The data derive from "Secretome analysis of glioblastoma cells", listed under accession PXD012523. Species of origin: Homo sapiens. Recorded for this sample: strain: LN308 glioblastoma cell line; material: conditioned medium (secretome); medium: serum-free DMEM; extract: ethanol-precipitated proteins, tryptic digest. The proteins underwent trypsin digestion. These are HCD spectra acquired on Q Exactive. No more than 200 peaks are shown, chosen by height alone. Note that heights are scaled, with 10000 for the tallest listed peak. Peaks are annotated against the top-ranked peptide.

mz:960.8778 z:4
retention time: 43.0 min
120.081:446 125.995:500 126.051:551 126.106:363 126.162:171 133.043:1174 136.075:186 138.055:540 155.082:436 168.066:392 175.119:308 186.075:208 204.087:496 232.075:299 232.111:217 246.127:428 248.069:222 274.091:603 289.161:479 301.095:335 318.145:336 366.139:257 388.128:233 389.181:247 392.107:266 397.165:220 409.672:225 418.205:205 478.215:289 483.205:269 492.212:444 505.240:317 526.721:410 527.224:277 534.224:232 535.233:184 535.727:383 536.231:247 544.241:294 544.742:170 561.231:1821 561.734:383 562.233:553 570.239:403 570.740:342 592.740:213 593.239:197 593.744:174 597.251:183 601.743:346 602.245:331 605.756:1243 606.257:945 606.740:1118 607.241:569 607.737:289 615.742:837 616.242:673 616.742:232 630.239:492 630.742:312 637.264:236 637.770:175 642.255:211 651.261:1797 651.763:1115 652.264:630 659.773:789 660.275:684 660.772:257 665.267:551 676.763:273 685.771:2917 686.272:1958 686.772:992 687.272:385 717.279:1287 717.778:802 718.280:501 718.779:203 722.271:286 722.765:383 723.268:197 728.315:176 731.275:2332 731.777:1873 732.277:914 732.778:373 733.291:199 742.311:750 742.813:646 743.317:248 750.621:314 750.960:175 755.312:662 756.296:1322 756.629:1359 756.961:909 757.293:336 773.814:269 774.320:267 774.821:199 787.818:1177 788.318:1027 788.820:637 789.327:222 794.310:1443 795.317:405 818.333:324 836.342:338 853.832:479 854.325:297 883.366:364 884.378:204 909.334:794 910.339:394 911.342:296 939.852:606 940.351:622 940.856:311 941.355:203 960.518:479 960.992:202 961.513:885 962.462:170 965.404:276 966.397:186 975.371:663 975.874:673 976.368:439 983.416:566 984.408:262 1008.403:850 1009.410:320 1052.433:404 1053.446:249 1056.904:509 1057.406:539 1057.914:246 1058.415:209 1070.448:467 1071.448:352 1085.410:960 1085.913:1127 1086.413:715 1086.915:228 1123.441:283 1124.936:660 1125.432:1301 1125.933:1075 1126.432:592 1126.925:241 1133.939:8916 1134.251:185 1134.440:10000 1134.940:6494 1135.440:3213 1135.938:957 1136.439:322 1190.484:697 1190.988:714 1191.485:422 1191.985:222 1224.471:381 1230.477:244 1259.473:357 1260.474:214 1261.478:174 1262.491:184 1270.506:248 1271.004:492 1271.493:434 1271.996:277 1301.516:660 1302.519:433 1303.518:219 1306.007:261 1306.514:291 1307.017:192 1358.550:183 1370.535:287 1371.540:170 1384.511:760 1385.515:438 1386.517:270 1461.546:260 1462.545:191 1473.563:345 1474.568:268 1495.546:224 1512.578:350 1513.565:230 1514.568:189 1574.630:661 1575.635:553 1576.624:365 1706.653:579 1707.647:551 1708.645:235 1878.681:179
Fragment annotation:
175.119: y1 +R
289.161: y2 +N
418.205: y3 +E
505.240: y4 +S
665.267: y5 +C[Carbamidomethyl]
794.310: y6 +E
909.334: y7 +D
1008.403: y8 +V
1123.441: y9 +D
1224.471: y10 +T
1384.511: y11 +C[Carbamidomethyl]
1512.578: y12 +Q
1706.653: y14 +GH
853.832: y14++
1878.681: y16 +GD
939.852: y16++
975.371: y17++ +A
1056.904: y18++ +Y
1085.410: y19++ +G
1133.939: y20++ +P
756.296: y20+++
1190.484: y21++ +L
1270.506: y22++ +C[Carbamidomethyl]
1306.007: y23++ +A
397.165: b3 +C[Carbamidomethyl]VH
534.224: b4 +H
836.342: b8
983.416: b9 +F
492.212: b9++
1070.448: b10 +S
535.727: b10++
1230.477: b11 +C[Carbamidomethyl]
615.742: b11++
1301.516: b12 +A
651.261: b12++
1461.546: b13 +C[Carbamidomethyl]
731.275: b13++
1574.630: b14 +L
787.818: b14++
1495.546: y12-NH3
1124.936: y20-H2O++
1125.432: y20-NH3++
818.333: b8-H2O
409.672: b8-H2O++
965.404: b9-H2O
483.205: b9-H2O++
1052.433: b10-H2O
526.721: b10-H2O++
606.740: b11-H2O++
642.255: b12-H2O++
722.271: b13-H2O++
133.043: a1
232.111: a2
155.082: internal PG
232.075: internal C[Carbamidomethyl]A
248.069: internal SC[Carbamidomethyl]
318.145: internal PGY
389.181: internal PGYA
392.107: internal C[Carbamidomethyl]AC[Carbamidomethyl]
561.231: internal PGYAGD
120.081: immonium F
136.075: immonium Y
527.224: b10-H2O++ iso1
536.231: b10++ iso1
562.233: internal PGYAGD iso1
607.241: b11-H2O++ iso1
607.737: b11-H2O++ iso2
616.242: b11++ iso1
616.742: b11++ iso2
651.763: b12++ iso1
652.264: b12++ iso2
731.777: b13++ iso1
732.277: b13++ iso2
732.778: b13++ iso3
756.629: y20+++ iso1
756.961: y20+++ iso2
757.293: y20+++ iso3
788.318: b14++ iso1
788.820: b14++ iso2
789.327: b14++ iso3
795.317: y6 iso1
910.339: y7 iso1
911.342: y7 iso2
940.351: y16++ iso1
940.856: y16++ iso2
941.355: y16++ iso3
975.874: y17++ iso1
976.368: y17++ iso2
1009.410: y8 iso1
1053.446: b10-H2O iso1
1057.406: y18++ iso1
1057.914: y18++ iso2
1058.415: y18++ iso3
1071.448: b10 iso1
1085.913: y19++ iso1
1086.413: y19++ iso2
1086.915: y19++ iso3
1125.933: y20-NH3++ iso1
1126.432: y20-NH3++ iso2
1126.925: y20-NH3++ iso3
1134.440: y20++ iso1
1134.940: y20++ iso2
1135.440: y20++ iso3
1190.988: y21++ iso1
1191.485: y21++ iso2
1191.985: y21++ iso3
1271.004: y22++ iso1
1302.519: b12 iso1
1303.518: b12 iso2
1306.514: y23++ iso1
1307.017: y23++ iso2
1385.515: y11 iso1
1386.517: y11 iso2
1462.545: b13 iso1
1575.635: b14 iso1
1707.647: y14 iso1
1708.645: y14 iso2
Best candidate: C[Carbamidomethyl]VHHGGSTFSC[Carbamidomethyl]AC[Carbamidomethyl]LPGYAGDGHQC[Carbamidomethyl]TDVDEC[Carbamidomethyl]SENR [0.99]
Mods: carbamidomethylation on C1, carbamidomethylation on C11, carbamidomethylation on C13, carbamidomethylation on C24 and carbamidomethylation on C30
Chemical formula: C152H226N50O58S5
Theoretical neutral mass: 3839.4876 Da
Share of listed intensity explained: 72%
Bonds covered: 26 of 33
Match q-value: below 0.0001
Protein's organism: Homo sapiens
Measured neutral mass: 3839.482 Da
Residues whose order the peaks leave open: C1-H3, G5-T8, G19-D20, G21-H22